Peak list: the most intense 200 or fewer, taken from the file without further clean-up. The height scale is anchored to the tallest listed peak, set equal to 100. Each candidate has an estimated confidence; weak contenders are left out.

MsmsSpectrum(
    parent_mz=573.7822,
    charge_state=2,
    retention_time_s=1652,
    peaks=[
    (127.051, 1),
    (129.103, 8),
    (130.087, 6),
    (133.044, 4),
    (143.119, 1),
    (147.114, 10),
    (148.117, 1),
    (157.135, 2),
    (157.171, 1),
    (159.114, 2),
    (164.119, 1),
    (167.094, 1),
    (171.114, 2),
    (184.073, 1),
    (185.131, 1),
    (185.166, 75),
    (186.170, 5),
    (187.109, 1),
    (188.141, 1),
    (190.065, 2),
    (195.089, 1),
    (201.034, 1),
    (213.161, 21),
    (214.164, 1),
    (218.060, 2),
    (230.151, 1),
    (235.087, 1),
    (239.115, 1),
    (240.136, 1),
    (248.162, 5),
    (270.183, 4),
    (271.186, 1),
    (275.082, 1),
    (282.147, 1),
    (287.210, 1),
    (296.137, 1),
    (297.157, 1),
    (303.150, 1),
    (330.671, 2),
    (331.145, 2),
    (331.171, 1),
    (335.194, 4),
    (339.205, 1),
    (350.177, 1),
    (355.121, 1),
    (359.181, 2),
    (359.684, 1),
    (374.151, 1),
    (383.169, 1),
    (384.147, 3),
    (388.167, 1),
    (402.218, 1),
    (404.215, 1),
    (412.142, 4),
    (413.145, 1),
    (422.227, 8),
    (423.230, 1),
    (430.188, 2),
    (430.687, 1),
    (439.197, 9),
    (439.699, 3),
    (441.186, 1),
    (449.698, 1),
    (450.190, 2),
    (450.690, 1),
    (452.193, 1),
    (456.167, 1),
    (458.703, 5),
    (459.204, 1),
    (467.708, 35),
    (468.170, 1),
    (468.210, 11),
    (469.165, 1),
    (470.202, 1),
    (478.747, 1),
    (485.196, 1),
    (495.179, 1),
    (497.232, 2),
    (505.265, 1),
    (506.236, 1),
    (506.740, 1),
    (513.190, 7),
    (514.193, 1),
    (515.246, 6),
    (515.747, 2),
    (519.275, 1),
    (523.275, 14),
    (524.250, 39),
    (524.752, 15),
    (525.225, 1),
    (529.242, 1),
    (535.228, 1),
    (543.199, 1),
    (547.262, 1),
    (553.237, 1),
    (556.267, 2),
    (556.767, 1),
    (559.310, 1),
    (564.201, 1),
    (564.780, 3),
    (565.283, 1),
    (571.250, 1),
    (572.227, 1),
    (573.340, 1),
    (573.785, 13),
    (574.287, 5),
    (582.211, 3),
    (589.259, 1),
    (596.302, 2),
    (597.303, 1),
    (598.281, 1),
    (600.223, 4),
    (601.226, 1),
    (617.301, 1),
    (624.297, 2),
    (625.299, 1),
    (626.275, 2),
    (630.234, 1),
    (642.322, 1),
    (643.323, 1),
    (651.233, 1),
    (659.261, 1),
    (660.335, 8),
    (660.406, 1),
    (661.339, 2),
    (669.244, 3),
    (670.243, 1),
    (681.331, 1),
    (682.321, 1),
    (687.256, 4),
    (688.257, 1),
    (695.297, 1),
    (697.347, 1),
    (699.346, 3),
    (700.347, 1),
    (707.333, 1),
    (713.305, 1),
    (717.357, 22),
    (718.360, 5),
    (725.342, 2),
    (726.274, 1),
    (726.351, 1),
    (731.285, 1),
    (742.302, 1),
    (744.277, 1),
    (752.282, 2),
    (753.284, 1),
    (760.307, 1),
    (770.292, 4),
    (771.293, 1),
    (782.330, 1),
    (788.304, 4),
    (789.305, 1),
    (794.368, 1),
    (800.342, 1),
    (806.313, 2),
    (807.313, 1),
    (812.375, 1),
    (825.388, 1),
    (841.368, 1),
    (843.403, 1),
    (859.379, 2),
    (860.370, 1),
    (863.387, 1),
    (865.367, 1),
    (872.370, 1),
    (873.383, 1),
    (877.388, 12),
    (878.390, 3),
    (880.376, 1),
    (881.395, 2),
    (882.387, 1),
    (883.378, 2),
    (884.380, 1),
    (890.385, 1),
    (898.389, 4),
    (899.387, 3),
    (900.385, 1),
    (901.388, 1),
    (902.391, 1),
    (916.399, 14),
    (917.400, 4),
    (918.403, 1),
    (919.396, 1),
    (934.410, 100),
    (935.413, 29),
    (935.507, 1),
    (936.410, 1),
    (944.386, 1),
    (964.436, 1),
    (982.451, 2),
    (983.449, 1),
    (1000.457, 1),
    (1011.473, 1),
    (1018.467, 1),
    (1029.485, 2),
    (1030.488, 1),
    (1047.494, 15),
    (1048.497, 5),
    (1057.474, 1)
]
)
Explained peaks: 147.114 [y1], 248.162 [y2], 335.194 [y3], 422.227 [y4], 523.275 [y5], 660.335 [y6], 330.671 [y6^2], 717.357 [y7], 359.181 [y7^2], 877.388 [y8], 439.197 [y8^2], 934.410 [y9], 467.708 [y9^2], 1047.494 [y10], 524.250 [y10^2], 213.161 [b2], 270.183 [b3], 624.297 [b6], 725.342 [b7], 812.375 [b8], 1000.457 [b10], 129.103 [y1-18], 130.087 [y1-17], 230.151 [y2-18], 404.215 [y4-18], 505.265 [y5-18], 642.322 [y6-18], 699.346 [y7-18], 350.177 [y7-18^2], 859.379 [y8-18], 860.370 [y8-17], 430.188 [y8-18^2], 916.399 [y9-18], 458.703 [y9-18^2], 1029.485 [y10-18], 515.246 [y10-18^2], 707.333 [b7-18], 794.368 [b8-18], 881.395 [b9-18], 982.451 [b10-18], 185.166 [a2], 596.302 [a6], 697.347 [a7], 564.780 [precursor-18^2], 573.785 [precursor^2], 143.119 [int LG-28], 167.094 [int GH-28], 171.114 [int LG], 190.065 [int GC[Carbamidomethyl]-28], 195.089 [int GH], 218.060 [int GC[Carbamidomethyl]], 239.115 [int HT], 275.082 [int GC[Carbamidomethyl]G], 296.137 [int GHT], 331.145 [int LGC[Carbamidomethyl]], 355.121 [int C[Carbamidomethyl]GH], 383.169 [int GHTS], 388.167 [int LGC[Carbamidomethyl]G], 412.142 [int GC[Carbamidomethyl]GH], 456.167 [int C[Carbamidomethyl]GHT], 133.044 [C(cam) immonium], 148.117 [y1 M+1], 186.170 [a2 M+1], 214.164 [b2 M+1], 271.186 [b3 M+1], 331.171 [y6^2 M+1], 359.684 [y7^2 M+1], 413.145 [int GC[Carbamidomethyl]GH M+1], 423.230 [y4 M+1], 430.687 [y8-18^2 M+1], 439.699 [y8^2 M+1], 459.204 [y9-18^2 M+1], 468.210 [y9^2 M+1], 515.747 [y10-18^2 M+1], 524.752 [y10^2 M+1], 565.283 [precursor-18^2 M+1], 574.287 [precursor^2 M+1], 597.303 [a6 M+1], 625.299 [b6 M+1], 643.323 [y6-18 M+1], 661.339 [y6 M+1], 700.347 [y7-18 M+1], 718.360 [y7 M+1], 726.351 [b7 M+1], 878.390 [y8 M+1], 917.400 [y9-18 M+1], 918.403 [y9-18 M+2], 935.413 [y9 M+1], 936.410 [y9 M+2], 983.449 [b10-18 M+1], 1030.488 [y10-18 M+1], 1048.497 [y10 M+1]
Likeliest peptide: VLGC[Carbamidomethyl]GHTSSTK (99%)
Mods: carbamidomethylation on C4; Formula: C46H79N15O17S; Calculated mass: 1145.5499 Da; Precursor mass error: -0.1 ppm; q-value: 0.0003; Peptide ends: one end was not made by the enzyme; Residues whose order the peaks leave open: none

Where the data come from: Proteolysis was carried out with trypsin. Acquisition details: instrument Orbitrap Exploris 480, fragmentation HCD.